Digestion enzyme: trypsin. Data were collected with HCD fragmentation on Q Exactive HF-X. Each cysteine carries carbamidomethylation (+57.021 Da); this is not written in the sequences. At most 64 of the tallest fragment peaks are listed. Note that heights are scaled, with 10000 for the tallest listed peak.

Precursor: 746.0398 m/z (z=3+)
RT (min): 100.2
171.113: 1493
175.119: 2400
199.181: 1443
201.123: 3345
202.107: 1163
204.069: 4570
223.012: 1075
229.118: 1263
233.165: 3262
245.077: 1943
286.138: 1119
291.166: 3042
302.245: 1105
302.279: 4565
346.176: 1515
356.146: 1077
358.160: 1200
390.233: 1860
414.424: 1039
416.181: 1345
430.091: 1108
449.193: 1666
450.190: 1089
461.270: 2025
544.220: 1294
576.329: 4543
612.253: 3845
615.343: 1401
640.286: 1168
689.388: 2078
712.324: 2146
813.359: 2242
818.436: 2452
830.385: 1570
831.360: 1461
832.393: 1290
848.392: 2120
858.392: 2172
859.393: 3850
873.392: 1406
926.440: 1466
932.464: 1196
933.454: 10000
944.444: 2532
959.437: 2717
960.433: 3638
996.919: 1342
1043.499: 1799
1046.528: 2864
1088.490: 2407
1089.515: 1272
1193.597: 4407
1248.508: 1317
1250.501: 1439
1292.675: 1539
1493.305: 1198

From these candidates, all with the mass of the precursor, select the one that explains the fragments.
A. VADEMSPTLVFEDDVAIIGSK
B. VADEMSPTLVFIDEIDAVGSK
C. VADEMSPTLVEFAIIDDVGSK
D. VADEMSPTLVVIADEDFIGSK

The answer is B. The b and y ions that match come to 9 for A, 14 for B, 9 for C and 8 for D.

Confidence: secure
Marked peaks: [(933.45, "y9"), (1193.60, "y11"), (291.17, "y3"), (1046.53, "y10"), (944.44, "b9"), (818.44, "y8"), (813.36, "b8-18"), (689.39, "y7"), (461.27, "y5"), (390.23, "y4"), (1043.50, "b10"), (1292.68, "y12"), (171.11, "b2"), (926.44, "b9-18"), (831.36, "b8"), (358.16, "internal IDE"), (286.14, "b3")]